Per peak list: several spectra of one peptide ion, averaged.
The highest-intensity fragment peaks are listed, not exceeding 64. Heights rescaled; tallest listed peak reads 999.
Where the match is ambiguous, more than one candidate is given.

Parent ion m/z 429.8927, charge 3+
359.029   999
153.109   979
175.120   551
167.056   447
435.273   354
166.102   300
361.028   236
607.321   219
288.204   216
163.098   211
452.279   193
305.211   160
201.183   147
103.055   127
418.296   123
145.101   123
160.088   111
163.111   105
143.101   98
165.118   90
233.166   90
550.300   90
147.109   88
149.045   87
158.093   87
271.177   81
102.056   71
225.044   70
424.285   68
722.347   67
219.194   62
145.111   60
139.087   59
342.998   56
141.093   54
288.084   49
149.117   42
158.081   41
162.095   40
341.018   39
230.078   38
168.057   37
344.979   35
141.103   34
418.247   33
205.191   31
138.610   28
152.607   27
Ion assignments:
- 175.120: y1 +R
- 288.204: y2 +L
- 435.273: y3 +F
- 550.300: y4 +D
- 607.321: y5 +G
- 722.347: y6 +D
- 452.279: b1 +[+304.2054]-F
- 158.093: y1-NH3
- 271.177: y2-NH3
- 418.247: y3-NH3
- 424.285: a1
- 288.084: DGD internal
- 305.211: cleaved tag
Potential peptides:
1. [+304.2054]-FNDGDFLR (very strong)
Modifications: an iTRAQ 8-plex tag on the N-terminus
Calculated monoisotopic mass: 1286.6562 Da
Share of listed intensity explained: 29%
Backbone bonds with an ion: 7 of 7
Protein match: Maltodextrin phosphorylase (malP, P00490)
Position in protein: 234-241
Organism: Escherichia coli

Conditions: The specimen is from Escherichia coli. The spectra were recorded with HCD fragmentation.